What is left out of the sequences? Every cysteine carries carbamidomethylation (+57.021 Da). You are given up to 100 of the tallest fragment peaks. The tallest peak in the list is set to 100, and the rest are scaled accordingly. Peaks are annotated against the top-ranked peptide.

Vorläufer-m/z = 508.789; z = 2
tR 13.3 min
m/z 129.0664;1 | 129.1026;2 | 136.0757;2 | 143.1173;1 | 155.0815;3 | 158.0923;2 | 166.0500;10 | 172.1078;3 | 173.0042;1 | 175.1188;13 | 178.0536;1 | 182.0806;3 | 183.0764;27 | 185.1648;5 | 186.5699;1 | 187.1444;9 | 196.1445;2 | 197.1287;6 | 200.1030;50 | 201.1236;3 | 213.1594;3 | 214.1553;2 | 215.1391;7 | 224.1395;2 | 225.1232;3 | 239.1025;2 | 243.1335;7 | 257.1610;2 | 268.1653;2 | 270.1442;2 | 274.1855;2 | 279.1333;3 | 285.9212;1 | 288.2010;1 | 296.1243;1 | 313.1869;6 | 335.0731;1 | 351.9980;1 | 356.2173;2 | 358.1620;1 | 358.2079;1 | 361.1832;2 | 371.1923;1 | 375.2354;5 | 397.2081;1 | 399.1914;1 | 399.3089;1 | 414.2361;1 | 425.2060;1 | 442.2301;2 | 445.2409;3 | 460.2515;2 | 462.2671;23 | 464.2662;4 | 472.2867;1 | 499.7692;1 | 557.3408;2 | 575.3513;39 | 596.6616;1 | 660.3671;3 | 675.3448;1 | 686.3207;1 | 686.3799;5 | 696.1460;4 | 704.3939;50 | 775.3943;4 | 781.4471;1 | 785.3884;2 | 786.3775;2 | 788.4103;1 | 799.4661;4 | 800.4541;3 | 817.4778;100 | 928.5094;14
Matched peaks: none
Peptide call: unassigned

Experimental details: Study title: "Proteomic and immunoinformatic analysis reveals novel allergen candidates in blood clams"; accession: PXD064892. Proteins were subjected to digestion with trypsin. Mass spectrometer used: Orbitrap Exploris 240.